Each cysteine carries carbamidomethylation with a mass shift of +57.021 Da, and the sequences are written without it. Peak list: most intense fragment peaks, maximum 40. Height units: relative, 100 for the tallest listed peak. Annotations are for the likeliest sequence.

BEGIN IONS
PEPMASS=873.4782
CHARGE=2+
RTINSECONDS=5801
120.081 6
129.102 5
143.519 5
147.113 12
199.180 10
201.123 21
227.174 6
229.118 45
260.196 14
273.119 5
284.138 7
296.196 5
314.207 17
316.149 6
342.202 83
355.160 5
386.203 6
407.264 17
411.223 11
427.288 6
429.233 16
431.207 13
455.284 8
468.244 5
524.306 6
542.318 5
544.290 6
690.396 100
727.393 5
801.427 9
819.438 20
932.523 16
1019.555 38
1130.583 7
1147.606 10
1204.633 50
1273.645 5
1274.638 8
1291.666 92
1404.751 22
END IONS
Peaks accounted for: y1 = 147.11, y2 = 260.20, y3 = 407.26, y5 = 690.40, y6 = 819.44, y7 = 932.52, y8 = 1019.56, y9 = 1147.61, y10 = 1204.63, y11 = 1291.67, y12 = 1404.75, b2 = 229.12, b3 = 342.20, b4 = 455.28, b5 = 542.32, b7 = 727.39, y1-H2O = 129.10, y6-H2O = 801.43, y9-NH3 = 1130.58, y11-H2O = 1273.65, y11-NH3 = 1274.64, b5-H2O = 524.31, a2 = 201.12, a3 = 314.21, a4 = 427.29, internal IL-CO = 199.18, internal IL = 227.17, internal SGQ = 273.12, internal PW = 284.14, internal LSGQ = 386.20, internal DILS = 429.23, internal PWF = 431.21, internal PWFL = 544.29, imm. F = 120.08
ID: IDILSGQSLEPWFLK, 99%
Theoretical neutral mass: 1744.9400 Da; Explained intensity: 95%; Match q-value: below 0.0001

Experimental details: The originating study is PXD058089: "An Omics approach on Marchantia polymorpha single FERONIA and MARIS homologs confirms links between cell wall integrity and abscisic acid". Taxon: Marchantia polymorpha. Sample conditions: run type: fraction series; material: thallus with rhizoids; pooled conditions: Tak-1, Tak-2, Mpfer-1, Mpmri-1; extract: strong cation exchange fractionation; fraction: SCX fraction 8. The digestion used trypsin. The instrument was Q Exactive Plus, and the fragmentation method was HCD.